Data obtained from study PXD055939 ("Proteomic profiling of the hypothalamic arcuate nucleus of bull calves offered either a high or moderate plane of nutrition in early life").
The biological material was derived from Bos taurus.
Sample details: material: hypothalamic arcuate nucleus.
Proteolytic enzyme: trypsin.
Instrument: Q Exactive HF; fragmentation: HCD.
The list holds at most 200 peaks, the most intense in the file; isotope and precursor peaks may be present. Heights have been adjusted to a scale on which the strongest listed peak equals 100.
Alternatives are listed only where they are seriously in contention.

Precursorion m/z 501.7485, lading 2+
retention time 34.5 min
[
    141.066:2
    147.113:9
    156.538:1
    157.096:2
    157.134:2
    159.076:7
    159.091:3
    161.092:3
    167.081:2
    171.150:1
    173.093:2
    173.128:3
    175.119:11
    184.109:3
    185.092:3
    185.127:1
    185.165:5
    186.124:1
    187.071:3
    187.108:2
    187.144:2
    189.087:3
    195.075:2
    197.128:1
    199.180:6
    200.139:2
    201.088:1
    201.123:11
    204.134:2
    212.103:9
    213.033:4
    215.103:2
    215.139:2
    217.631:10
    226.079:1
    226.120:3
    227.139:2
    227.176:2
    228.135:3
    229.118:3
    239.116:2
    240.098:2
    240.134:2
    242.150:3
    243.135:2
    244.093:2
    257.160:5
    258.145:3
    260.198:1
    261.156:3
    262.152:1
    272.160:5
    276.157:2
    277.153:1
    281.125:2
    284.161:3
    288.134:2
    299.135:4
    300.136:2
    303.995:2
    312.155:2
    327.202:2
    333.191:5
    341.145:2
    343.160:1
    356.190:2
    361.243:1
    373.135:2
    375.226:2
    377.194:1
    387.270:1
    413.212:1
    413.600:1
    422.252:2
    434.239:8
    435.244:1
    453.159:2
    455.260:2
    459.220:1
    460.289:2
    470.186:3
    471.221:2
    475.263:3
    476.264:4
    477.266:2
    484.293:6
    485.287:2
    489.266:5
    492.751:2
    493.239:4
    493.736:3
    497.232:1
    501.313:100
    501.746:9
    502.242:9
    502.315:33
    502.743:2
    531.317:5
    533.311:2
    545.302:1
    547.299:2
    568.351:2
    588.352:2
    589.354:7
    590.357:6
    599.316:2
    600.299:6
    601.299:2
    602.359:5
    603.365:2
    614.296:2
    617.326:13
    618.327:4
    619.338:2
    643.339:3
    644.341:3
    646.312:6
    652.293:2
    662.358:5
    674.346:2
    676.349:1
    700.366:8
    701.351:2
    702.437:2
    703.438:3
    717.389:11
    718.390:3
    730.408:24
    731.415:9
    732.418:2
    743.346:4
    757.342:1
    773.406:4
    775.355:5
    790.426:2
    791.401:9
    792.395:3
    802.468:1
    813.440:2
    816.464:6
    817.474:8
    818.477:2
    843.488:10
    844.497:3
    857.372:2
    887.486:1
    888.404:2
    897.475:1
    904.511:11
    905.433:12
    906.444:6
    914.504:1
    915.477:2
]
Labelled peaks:
147.113: y1
333.191: y2
434.239: y3
533.311: y4
662.358: y5
791.401: y6
905.433: y7
212.103: b2
341.145: b3
470.186: b4
888.404: y7-NH3
195.075: b2-NH3
453.159: b4-NH3
652.293: b6-H2O
184.109: a2
492.751: prec-H2O++
493.239: prec-NH3++
501.746: prec++
159.091: imm(W)
435.244: y3 iso1
493.736: prec-NH3++ iso1
906.444: y7 iso1
Best candidate: PNEEVTWK
Chance of being right: 99%
Modifications: none
Precursor error: +0.6 ppm
Cleavages seen: 7 of 7
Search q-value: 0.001